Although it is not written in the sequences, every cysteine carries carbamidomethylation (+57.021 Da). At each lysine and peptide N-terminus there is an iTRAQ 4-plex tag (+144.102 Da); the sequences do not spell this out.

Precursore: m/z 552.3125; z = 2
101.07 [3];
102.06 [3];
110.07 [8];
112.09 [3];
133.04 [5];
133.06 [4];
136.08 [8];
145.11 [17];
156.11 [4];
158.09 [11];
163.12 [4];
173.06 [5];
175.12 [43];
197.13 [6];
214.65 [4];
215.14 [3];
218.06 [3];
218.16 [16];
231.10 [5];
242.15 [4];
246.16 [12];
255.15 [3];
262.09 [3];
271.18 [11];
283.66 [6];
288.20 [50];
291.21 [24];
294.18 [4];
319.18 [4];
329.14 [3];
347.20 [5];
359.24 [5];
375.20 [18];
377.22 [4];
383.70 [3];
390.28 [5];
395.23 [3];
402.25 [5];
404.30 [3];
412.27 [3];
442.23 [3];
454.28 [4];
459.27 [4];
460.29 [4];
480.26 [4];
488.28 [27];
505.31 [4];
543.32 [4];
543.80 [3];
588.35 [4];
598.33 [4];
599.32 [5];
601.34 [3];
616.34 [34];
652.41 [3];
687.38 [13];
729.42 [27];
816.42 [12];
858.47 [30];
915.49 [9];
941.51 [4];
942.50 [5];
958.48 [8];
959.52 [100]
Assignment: TELQAELR (99%)
Molecular formula: C44[13C]3H82N13[15N]O16 | Calculated monoisotopic mass: 1102.6104 Da | Precursor error: +0.0 ppm | Protein: Optic atrophy 3 (Opa3, A0A0U1RPB1) | Position in protein: 166-173 | Organism: Mus musculus | Neutral mass: 1102.610 Da | Residues the ladder does not order: none
Ion assignments:
101.07 [3] (imm Q);
102.06 [3] (imm E);
110.07 [8] (unassigned);
112.09 [3] (imm R-NH3);
133.04 [5] (unassigned);
133.06 [4] (unassigned);
136.08 [8] (unassigned);
145.11 [17] (cleaved tag);
156.11 [4] (unassigned);
158.09 [11] (y(1)-NH3);
163.12 [4] (unassigned);
173.06 [5] (unassigned);
175.12 [43] (y(1));
197.13 [6] (unassigned);
214.65 [4] (unassigned);
215.14 [3] (unassigned);
218.06 [3] (unassigned);
218.16 [16] (a(1));
231.10 [5] (unassigned);
242.15 [4] (internal LQ);
246.16 [12] (b(1));
255.15 [3] (unassigned);
262.09 [3] (unassigned);
271.18 [11] (y(2)-NH3);
283.66 [6] (unassigned);
288.20 [50] (y(2));
291.21 [24] (unassigned);
294.18 [4] (unassigned);
319.18 [4] (unassigned);
329.14 [3] (internal QAE);
347.20 [5] (a(2));
359.24 [5] (unassigned);
375.20 [18] (b(2));
377.22 [4] (unassigned);
383.70 [3] (unassigned);
390.28 [5] (unassigned);
395.23 [3] (unassigned);
402.25 [5] (unassigned);
404.30 [3] (unassigned);
412.27 [3] (unassigned);
442.23 [3] (internal ELQA);
454.28 [4] (unassigned);
459.27 [4] (unassigned);
460.29 [4] (a(3));
480.26 [4] (unassigned);
488.28 [27] (b(3));
505.31 [4] (unassigned);
543.32 [4] (unassigned);
543.80 [3] (precursor-NH3++);
588.35 [4] (a(4));
598.33 [4] (b(4)-H2O);
599.32 [5] (b(4)-NH3);
601.34 [3] (unassigned);
616.34 [34] (b(4));
652.41 [3] (unassigned);
687.38 [13] (b(5));
729.42 [27] (y(6));
816.42 [12] (b(6));
858.47 [30] (y(7));
915.49 [9] (unassigned);
941.51 [4] (unassigned);
942.50 [5] (unassigned);
958.48 [8] (unassigned);
959.52 [100] (unassigned)

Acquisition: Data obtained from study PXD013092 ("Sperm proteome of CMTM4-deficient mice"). Organism of origin: Mus musculus. Conditions of this sample: material: sperm; itraq mix: Cmtm4 knockout and wild type. Protein cleavage by trypsin. Analysis was carried out on Q Exactive.